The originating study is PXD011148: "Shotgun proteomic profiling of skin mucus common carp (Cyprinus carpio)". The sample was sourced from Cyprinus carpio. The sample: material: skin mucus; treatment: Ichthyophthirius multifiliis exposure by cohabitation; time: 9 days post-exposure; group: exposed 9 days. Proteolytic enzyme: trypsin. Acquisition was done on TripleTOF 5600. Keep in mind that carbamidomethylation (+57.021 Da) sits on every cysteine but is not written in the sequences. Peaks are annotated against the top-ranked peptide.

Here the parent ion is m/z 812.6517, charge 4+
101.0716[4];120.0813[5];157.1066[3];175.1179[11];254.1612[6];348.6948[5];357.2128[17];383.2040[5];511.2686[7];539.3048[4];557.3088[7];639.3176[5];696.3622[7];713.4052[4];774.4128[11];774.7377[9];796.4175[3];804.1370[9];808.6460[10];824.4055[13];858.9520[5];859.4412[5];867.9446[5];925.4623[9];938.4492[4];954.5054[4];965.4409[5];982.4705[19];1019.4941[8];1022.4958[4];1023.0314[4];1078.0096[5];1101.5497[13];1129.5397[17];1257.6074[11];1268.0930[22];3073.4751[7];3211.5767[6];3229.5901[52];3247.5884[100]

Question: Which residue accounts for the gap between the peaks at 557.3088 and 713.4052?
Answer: Here the gap is 156.0964, a match for arginine (R) with its residue mass of 156.1011.

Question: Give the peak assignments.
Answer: [(175.1179, "y(1)"), (557.3088, "y(4)"), (713.4052, "y(5)"), (357.2128, "y(5)++"), (867.9446, "y(16)++"), (254.1612, "b(2)"), (383.2040, "b(3)"), (511.2686, "b(4)"), (639.3176, "b(5)"), (824.4055, "b(7)"), (925.4623, "b(8)"), (982.4705, "b(9)"), (1129.5397, "b(10)"), (1257.6074, "b(11)"), (1078.0096, "b(20)++"), (1268.0930, "b(24)++"), (3073.4751, "b(28)"), (539.3048, "y(4)-H2O"), (348.6948, "y(5)-NH3++"), (858.9520, "y(16)-H2O++"), (859.4412, "y(16)-NH3++"), (965.4409, "b(9)-NH3"), (1101.5497, "a(10)"), (3247.5884, "prec"), (101.0716, "immonium Q"), (120.0813, "immonium F")]

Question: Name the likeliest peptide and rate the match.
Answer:
1. RPEQQGQTGFQQQGGQGEGRPPADRRPER: 99%

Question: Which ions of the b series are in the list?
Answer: b2, b3, b4, b5, b7, b8, b9, b10, b11, b20, b24 and b28.